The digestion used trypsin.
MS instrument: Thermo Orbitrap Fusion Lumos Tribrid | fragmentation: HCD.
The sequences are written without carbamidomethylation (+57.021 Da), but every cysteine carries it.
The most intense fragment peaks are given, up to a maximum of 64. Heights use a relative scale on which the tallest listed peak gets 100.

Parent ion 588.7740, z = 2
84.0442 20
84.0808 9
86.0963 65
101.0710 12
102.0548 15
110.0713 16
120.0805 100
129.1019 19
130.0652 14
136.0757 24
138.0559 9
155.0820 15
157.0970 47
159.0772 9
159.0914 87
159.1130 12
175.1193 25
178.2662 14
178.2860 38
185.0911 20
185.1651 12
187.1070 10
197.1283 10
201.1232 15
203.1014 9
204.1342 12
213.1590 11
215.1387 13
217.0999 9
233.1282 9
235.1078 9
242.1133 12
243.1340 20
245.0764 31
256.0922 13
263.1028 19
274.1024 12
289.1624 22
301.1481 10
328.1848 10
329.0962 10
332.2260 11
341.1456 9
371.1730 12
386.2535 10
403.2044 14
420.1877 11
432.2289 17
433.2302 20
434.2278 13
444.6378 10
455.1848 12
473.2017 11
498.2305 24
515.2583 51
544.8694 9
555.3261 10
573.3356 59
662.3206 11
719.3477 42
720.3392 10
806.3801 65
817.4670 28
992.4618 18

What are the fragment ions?
imm E-H2O 84.0442
imm E 102.0548
imm F 120.0805
a2 157.0970
imm W 159.0914
y1 175.1193
b2 185.0911
y2 289.1624
internal PEN 341.1456
b3 371.1730
y4-NH3 498.2305
y4 515.2583
y5 662.3206
y6 719.3477
y7 806.3801
y8 992.4618

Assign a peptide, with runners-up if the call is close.
SPWSGFPENR
Assignment confidence: secure, 99%

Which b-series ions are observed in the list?
b2 and b3.

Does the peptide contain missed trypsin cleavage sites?
Count: 0.

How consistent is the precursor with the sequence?
Expected m/z 588.7753; deviation -2.1 ppm.